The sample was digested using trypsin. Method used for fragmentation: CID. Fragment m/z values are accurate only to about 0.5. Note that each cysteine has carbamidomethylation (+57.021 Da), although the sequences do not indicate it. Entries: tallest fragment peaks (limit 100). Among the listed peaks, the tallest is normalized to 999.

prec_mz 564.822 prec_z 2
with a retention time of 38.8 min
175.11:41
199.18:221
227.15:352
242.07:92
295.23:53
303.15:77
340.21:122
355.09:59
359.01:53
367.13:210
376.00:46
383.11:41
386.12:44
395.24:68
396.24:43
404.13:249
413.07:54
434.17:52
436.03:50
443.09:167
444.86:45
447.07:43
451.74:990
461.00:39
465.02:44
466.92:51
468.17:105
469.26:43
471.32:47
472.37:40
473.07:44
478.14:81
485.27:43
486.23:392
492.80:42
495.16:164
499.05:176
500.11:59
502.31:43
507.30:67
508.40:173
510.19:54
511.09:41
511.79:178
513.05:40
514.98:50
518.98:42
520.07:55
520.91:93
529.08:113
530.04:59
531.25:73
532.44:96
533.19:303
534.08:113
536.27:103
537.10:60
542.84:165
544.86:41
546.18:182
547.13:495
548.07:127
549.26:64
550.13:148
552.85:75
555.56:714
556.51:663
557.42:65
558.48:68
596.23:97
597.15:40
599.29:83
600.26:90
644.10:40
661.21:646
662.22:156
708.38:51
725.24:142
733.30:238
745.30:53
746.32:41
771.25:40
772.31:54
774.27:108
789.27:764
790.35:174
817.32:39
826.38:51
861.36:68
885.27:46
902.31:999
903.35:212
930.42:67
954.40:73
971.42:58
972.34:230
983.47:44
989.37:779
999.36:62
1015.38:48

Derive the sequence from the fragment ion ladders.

With m/z 564.822 and charge 2+, the precursor has a neutral mass of 1127.629 Da.

In the y series, reading runs from the C-terminus and begins at water plus a proton (19.018):
y1 175.11: +156.09 = R
y2 303.15: +128.04 = K/Q
y3 404.13: +100.98 = T
y4 533.19: +129.06 = E
y5 661.21: +128.02 = K/Q
y6 789.27: +128.06 = K/Q
y7 902.31: +113.04 = L/I
y8 1015.38: +113.07 = L/I
From the last y ion to the intact peptide (MH+): 113.26 = L/I

b ions, from the N-terminus, starting at a proton (1.007):
b2 227.15: +226.14 = tentatively E + P, or L/I + L/I, order unknown
b3 340.21: +113.06 = L/I
b4 468.17: +127.96 = K/Q
b5 596.23: +128.06 = K/Q
b6 725.24: +129.01 = E
b7 826.38: +101.14 = T
b8 954.40: +128.02 = K/Q
Gap from the last b ion to MH+ - H2O: 156.23 = R

ILLQQETQR, calculated mass 1127.630 Da, is the peptide that was matched. The ladders do not distinguish L from I or K from Q.

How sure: 0.99
Explained peaks: 175.11 y1, 199.18 a2, 227.15 b2, 303.15 y2, 340.21 b3, 404.13 y3, 451.74 y7++, 468.17 b4, 469.26 b4 isotope, 508.40 y8++, 533.19 y4, 534.08 y4 isotope, 555.56 prec-H2O++, 596.23 b5, 597.15 b5 isotope, 661.21 y5, 662.22 y5 isotope, 708.38 b6-NH3, 725.24 b6, 771.25 y6-H2O, 772.31 y6-NH3, 789.27 y6, 790.35 y6 isotope, 826.38 b7, 902.31 y7, 903.35 y7 isotope, 954.40 b8, 1015.38 y8